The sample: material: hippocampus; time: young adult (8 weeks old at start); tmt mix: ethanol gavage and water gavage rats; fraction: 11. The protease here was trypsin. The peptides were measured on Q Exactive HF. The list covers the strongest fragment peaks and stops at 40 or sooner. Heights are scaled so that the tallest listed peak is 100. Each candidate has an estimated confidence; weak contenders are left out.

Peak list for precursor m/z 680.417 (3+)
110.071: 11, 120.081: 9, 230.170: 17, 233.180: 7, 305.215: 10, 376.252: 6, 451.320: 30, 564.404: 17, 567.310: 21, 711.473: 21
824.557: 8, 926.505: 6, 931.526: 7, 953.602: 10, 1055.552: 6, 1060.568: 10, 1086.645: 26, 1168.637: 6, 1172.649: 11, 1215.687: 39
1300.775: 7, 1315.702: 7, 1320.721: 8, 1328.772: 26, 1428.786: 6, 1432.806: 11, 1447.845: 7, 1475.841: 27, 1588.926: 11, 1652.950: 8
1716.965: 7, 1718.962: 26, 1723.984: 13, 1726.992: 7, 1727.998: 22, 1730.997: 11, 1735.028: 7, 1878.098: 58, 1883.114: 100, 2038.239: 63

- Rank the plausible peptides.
  (tmtpro)-AK(tmtpro)YDEIFLK(tmtpro), probability 99%

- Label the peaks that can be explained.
  120.081 imm. F | 305.215 whole tag | 376.252 b_1 | 451.320 y_1 | 564.404 y_2 | 711.473 y_3 | 824.557 y_4 | 953.602 y_5 | 1086.645 b_4 | 1215.687 b_5 | 1300.775 a_6 | 1328.772 b_6 | 1447.845 a_7 | 1475.841 b_7 | 1588.926 b_8